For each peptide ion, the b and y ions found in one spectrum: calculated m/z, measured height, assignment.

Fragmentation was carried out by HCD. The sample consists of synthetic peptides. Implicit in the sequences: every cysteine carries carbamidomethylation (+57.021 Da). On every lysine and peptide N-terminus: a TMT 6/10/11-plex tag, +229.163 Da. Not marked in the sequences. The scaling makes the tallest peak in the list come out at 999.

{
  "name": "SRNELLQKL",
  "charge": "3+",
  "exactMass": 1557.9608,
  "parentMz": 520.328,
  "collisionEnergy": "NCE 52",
  "mz_array": [132.102,237.155,294.177,317.202,358.698,415.240,471.782,473.303,489.360,535.811,587.346,617.418,716.389,730.502,829.473,942.557,1070.616],
  "intensity_array": [50,400,210,260,999,190,100,140,390,60,80,230,330,110,140,70,70],
  "annotation": ["y1","b2++","b3++","b1","b4++","b5++","b6++","b2","y2","b7++","b3","y3","b4","y4","b5","b6","b7"]
}

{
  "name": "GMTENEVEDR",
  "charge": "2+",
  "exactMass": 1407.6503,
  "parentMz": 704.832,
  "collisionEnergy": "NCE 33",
  "mz_array": [175.119,287.192,290.146,418.232,518.257,519.280,648.322,761.342,762.365,890.385,891.408,990.476,991.433,1119.519,1234.546],
  "intensity_array": [999,120,509,140,210,50,230,130,270,40,519,240,120,370,599],
  "annotation": ["y1","b1","y2","b2","y4","b3","b4","y6","b5","y7","b6","b7","y8","b8","b9"]
}

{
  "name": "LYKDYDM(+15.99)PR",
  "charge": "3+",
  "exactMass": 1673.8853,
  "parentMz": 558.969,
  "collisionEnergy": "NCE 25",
  "mz_array": [175.119,272.172,343.254,419.207,432.291,489.805,506.318,571.337,585.295,628.850,666.826,697.297,702.368,750.894,812.324],
  "intensity_array": [30,40,40,320,30,490,10,20,20,999,60,160,220,40,10],
  "annotation": ["y1","y2","b1","y3","b3++","b4++","b2","b5++","y7++","b6++","y8++","y5","b7++","b8++","y6"]
}

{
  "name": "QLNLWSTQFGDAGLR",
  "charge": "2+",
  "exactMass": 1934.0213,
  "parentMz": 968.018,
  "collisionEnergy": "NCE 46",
  "mz_array": [175.119,288.203,345.224,358.229,416.262,471.313,531.289,585.356,588.310,698.440,735.378,863.437,884.519,964.485,971.551,1051.517,1072.599,1237.596],
  "intensity_array": [589,50,60,999,849,320,20,709,30,250,30,20,50,20,20,40,10,20],
  "annotation": ["y1","y2","y3","b1","y4","b2","y5","b3","y6","b4","y7","y8","b5","y9","b6","y10","b7","y11"]
}

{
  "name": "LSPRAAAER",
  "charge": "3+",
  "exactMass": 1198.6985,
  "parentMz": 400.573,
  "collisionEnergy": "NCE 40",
  "mz_array": [175.119,223.622,304.162,337.191,342.224,343.254,375.199,377.742,385.717,413.261,429.233,430.286,446.236,448.779,513.301,517.273],
  "intensity_array": [999,10,100,10,240,390,250,30,160,180,180,819,380,230,210,529],
  "annotation": ["y1","y4++","y2","y6++","b4++","b1","y3","b5++","y7++","b6++","y8++","b2","y4","b7++","b8++","y5"]
}

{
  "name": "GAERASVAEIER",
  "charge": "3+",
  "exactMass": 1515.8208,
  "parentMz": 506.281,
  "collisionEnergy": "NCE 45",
  "mz_array": [175.119,287.192,304.162,322.190,358.229,401.224,417.246,450.759,486.277,487.271,515.786,546.288,550.799,607.341,617.325,671.862,716.394,803.426,874.463,1100.590],
  "intensity_array": [999,60,70,100,170,50,180,90,220,190,60,120,420,30,310,70,110,130,120,40],
  "annotation": ["y1","b1","y2","b4++","b2","b6++","y3","b7++","b8++","b3","y9++","y4","b9++","b10++","y5","b11++","y6","y7","y8","b9"]
}

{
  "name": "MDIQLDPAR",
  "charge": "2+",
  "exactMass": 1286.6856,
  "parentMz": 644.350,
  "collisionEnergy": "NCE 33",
  "mz_array": [175.119,343.209,361.211,476.238,589.322,717.380,812.462,830.464,927.489,945.491],
  "intensity_array": [130,999,30,130,40,50,40,30,20,430],
  "annotation": ["y1","y3","b1","b2","b3","b4","y7","b5","y8","b6"]
}

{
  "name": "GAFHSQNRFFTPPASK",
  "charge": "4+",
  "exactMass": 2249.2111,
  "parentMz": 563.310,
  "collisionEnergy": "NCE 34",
  "mz_array": [120.081,232.158,316.202,321.682,358.229,364.729,376.276,376.535,425.558,429.227,463.308,474.581,486.248,505.297,508.263,534.345,540.614,596.644,631.398,637.833,642.356,711.367,728.450,761.422,761.891,804.938],
  "intensity_array": [50,10,360,120,50,999,150,60,80,20,529,150,20,210,310,450,120,10,879,80,30,210,120,40,490,80],
  "annotation": ["immonium F","y2++","y4++","b4++","b2","y5++","y1","b8+++","b9+++","b6++","y2","b10+++","b7++","b3","b11+++","y3","b12+++","b14+++","y4","b9++","b4","b10++","y5","y11++","b11++","y12++"]
}

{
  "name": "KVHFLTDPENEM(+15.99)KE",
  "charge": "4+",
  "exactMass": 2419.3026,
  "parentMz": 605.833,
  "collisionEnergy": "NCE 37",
  "mz_array": [148.060,275.190,294.218,324.213,343.752,361.908,395.590,412.281,433.932,466.283,485.816,505.318,542.358,587.428,592.881,650.395,652.354,686.497,698.921,763.443,781.396,820.464,823.555,895.439,970.624],
  "intensity_array": [30,10,20,30,40,10,10,460,150,10,370,340,200,50,110,999,80,30,20,70,30,20,20,20,10],
  "annotation": ["y1","b3+++","b1++","b4+++","b2++","b5+++","b6+++","b3++","b7+++","b8+++","b4++","y2","b5++","b1","b6++","b7++","y3","b2","b8++","b9++","y4","b10++","b3","y5","b4"]
}

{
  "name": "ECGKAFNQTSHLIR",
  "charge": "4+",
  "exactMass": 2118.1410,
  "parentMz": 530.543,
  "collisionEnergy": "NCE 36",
  "mz_array": [175.119,269.677,288.203,313.193,359.213,363.716,401.287,467.265,484.767,502.784,519.243,538.346,576.318,625.378,633.339,649.017,697.369,726.426,747.892,791.408,854.484,968.527],
  "intensity_array": [310,210,150,60,60,20,350,539,20,999,20,350,420,549,549,20,200,310,70,40,90,70],
  "annotation": ["y1","y4++","y2","y5++","b1","y6++","y3","b4++","y8++","b5++","b2","y4","b6++","y5","b7++","b13+++","b8++","y6","b9++","b10++","y7","y8"]
}

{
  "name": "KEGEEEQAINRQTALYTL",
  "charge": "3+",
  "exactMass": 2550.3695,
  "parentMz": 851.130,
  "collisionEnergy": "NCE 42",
  "mz_array": [132.102,233.150,294.218,358.739,387.250,396.213,451.771,516.292,580.814,587.428,644.843,680.361,716.471,736.904,773.492,793.925,871.976,902.535,936.005,965.541,986.529,1022.047,1031.577,1078.589,1079.584,1160.620,1263.706,1288.678,1359.716],
  "intensity_array": [470,979,180,380,150,40,509,509,549,300,999,829,140,200,40,140,80,120,40,50,210,120,100,40,90,130,30,90,70],
  "annotation": ["y1","y2","b1++","b2++","b3++","y3","b4++","b5++","b6++","b1","b7++","b8++","b2","b9++","b3","b10++","b11++","b4","b12++","y8","b13++","b14++","b5","b15++","y9","b6","y11","b7","b8"]
}